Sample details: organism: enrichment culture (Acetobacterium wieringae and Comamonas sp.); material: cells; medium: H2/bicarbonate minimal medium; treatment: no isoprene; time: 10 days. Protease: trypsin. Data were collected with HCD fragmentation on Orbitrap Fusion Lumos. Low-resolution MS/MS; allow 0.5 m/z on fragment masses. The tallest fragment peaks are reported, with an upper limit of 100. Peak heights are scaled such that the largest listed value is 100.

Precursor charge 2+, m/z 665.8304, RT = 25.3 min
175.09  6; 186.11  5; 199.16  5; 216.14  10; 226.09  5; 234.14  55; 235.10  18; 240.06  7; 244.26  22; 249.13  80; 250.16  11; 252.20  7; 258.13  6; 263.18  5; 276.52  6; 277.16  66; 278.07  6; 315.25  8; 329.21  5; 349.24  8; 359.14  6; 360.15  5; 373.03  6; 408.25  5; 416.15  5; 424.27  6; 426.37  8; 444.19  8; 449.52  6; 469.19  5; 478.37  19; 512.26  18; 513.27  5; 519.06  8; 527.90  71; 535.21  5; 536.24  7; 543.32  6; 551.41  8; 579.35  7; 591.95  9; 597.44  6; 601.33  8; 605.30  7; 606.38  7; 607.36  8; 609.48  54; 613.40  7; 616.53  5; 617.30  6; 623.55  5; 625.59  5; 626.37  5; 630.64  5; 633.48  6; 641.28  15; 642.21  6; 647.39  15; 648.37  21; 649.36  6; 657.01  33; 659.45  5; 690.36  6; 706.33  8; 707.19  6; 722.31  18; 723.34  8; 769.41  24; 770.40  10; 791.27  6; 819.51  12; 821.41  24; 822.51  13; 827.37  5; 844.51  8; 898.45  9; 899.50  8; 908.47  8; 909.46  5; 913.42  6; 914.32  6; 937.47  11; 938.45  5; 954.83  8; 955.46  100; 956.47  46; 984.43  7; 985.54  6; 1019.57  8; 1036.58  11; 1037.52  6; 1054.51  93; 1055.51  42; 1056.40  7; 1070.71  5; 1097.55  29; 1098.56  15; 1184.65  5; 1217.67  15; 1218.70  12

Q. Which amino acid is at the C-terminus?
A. The residue is lysine (K).

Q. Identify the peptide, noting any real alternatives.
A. LYVGEKEYDSK
Chance of being right: 0.99

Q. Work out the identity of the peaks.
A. y8 (955.46), y9 (1054.51), a2 (249.13), y9²⁺ (527.90), b2 (277.16), y2 (234.14), y10²⁺ (609.48), y8 isotope (956.47), y9 isotope (1055.51), precursor-H2O²⁺ (657.01), b9 (1097.55), y6 (769.41), y8²⁺ (478.37), y4 (512.26), b9 isotope (1098.56), y10 (1217.67), y5 (641.28), y10 isotope (1218.70), b7 (819.51), y9-H2O (1036.58), y8-H2O (937.47), y2-H2O (216.14), y6 isotope (770.40), y7 (898.45), y3 (349.24), y5 isotope (642.21), b6 (690.36), b10 (1184.65), y4 isotope (513.27)

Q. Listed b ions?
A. b2, b6, b7, b9 and b10.

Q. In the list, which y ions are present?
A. y2, y3, y4, y5, y6, y7, y8, y9 and y10.

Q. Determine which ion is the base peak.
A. You are looking at y8 at m/z 955.46, which corresponds to the last 8 residues (GEKEYDSK), charge 1+.

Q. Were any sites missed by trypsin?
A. Missed cleavage count: 1; located after K6.